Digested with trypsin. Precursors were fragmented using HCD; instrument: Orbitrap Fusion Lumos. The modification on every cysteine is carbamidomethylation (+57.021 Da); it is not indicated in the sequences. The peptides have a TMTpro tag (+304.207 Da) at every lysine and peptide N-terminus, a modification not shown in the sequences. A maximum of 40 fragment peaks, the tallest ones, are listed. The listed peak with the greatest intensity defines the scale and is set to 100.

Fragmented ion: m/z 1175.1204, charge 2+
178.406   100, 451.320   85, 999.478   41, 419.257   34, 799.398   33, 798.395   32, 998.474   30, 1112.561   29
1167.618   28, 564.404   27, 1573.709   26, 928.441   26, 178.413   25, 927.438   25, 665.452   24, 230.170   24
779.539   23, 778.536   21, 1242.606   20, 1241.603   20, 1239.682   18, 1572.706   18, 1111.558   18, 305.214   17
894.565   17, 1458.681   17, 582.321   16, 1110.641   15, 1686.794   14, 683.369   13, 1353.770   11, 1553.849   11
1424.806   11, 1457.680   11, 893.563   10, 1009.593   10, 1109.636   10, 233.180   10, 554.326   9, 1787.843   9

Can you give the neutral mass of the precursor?
In daltons, 2348.226, from (m/z − 1.00728) × 2.

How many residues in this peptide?
15 residues.

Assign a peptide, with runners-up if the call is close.
NYTDEAIETDDLTIK, probability 99%

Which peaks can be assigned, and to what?
451.320 is y1 | 419.257 is b1 | 799.398 is b4 M+1 | 798.395 is b4 | 998.474 is b6 | 564.404 is y2 | 928.441 is b5 M+1 | 927.438 is b5 | 665.452 is y3 | 778.536 is y4 | 1111.558 is b7 | 305.214 is tag ion | 582.321 is b2 | 683.369 is b3 | 893.563 is y5 | 1109.636 is y7 | 554.326 is a2

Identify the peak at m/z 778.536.
Identity of m/z 778.536: y4 - the last 4 residues (LTIK), charge 1+.